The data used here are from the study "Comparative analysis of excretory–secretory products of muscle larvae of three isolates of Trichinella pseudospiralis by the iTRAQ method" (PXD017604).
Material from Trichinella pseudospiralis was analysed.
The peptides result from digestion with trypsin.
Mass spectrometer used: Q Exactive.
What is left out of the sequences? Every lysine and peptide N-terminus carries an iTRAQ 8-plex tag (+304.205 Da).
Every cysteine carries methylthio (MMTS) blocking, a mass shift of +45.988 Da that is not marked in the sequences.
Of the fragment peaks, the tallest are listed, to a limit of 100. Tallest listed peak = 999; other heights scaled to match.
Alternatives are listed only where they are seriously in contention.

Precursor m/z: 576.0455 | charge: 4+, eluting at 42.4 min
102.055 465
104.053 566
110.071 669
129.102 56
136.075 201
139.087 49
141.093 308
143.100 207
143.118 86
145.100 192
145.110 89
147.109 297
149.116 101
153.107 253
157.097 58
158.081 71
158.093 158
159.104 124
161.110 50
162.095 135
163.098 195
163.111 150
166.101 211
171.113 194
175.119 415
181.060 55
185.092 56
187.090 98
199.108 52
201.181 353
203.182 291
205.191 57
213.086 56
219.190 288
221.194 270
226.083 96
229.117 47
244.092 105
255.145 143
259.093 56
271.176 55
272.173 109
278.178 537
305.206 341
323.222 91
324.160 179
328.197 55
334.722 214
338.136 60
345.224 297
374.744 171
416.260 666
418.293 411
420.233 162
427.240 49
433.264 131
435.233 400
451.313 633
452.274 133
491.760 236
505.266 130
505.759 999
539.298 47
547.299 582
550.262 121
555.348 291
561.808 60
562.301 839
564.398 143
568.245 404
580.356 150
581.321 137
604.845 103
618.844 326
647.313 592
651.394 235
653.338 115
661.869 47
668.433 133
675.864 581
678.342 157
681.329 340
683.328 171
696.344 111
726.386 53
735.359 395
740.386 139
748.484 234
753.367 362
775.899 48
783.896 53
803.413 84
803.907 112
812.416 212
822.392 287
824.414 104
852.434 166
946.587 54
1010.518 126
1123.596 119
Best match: QYREELLNESGMMAGIR (confident, 99%)
Modifications: only the fixed ones
Chemical formula: C90[13C]7H161N28[15N]O31S2
Precursor mass error: -1.3 ppm
Intensity explained: 37%
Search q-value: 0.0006
Measured neutral mass: 2300.153 Da
Residues whose order the peaks leave open: Y2-E5, G15-I16
Fragment matches:
m/z 175.12: y(1)
m/z 345.22: y(3)
m/z 416.26: y(4)
m/z 547.30: y(5)
m/z 678.34: y(6)
m/z 735.36: y(7)
m/z 822.39: y(8)
m/z 433.26: b(1)
m/z 1010.52: b(5)
m/z 505.76: b(5)(2+)
m/z 1123.60: b(6)
m/z 562.30: b(6)(2+)
m/z 618.84: b(7)(2+)
m/z 675.86: b(8)(2+)
m/z 740.39: b(9)(2+)
m/z 783.90: b(10)(2+)
m/z 812.42: b(11)(2+)
m/z 158.09: y(1)-17
m/z 271.18: y(2)-17
m/z 328.20: y(3)-17
m/z 803.41: b(11)-18(2+)
m/z 803.91: b(11)-17(2+)
m/z 102.06: E immonium
m/z 104.05: M immonium
m/z 136.08: Y immonium